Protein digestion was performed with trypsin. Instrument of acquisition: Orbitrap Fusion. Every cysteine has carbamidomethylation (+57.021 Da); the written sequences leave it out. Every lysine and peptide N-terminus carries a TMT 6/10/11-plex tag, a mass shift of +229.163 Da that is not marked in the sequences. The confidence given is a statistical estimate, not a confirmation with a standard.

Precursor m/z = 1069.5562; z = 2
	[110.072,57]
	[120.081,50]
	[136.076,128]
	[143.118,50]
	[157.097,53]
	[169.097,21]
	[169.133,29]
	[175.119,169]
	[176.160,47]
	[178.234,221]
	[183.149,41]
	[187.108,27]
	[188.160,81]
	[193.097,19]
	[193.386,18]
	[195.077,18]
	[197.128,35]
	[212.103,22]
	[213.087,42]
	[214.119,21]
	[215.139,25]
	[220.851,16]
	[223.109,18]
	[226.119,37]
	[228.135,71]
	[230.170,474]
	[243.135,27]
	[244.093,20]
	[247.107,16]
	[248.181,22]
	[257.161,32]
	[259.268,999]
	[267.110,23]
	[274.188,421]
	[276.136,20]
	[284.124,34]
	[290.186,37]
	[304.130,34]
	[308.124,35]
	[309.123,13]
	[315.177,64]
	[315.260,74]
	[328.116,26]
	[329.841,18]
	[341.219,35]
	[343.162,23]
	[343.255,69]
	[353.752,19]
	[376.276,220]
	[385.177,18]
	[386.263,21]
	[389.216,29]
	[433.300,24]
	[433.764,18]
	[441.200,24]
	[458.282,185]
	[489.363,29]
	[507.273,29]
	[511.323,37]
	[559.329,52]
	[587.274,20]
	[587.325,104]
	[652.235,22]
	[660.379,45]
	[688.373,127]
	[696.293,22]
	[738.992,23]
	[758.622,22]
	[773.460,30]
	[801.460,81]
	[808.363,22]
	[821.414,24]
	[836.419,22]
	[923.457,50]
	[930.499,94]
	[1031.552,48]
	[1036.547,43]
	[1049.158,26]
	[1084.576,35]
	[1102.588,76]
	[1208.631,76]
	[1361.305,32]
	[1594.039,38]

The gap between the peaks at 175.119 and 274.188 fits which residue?
Observed 99.069, residue mass 99.068, matched to valine (V).

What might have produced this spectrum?
IDETIETAISGYVQDVR, strong

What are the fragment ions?
  175.119 y1
  274.188 y2
  389.216 y3
  923.457 y8
  1036.547 y9
  1208.631 y11
  343.255 b1
  458.282 b2
  587.325 b3
  688.373 b4
  801.460 b5
  930.499 b6
  1031.552 b7
  1102.588 b8
  257.161 y2-17
  1084.576 b8-18
  315.260 a1
  559.329 a3
  660.379 a4
  773.460 a5
  308.124 SGY internal
  343.162 VQD internal
  136.076 immonium Y
  230.170 whole tag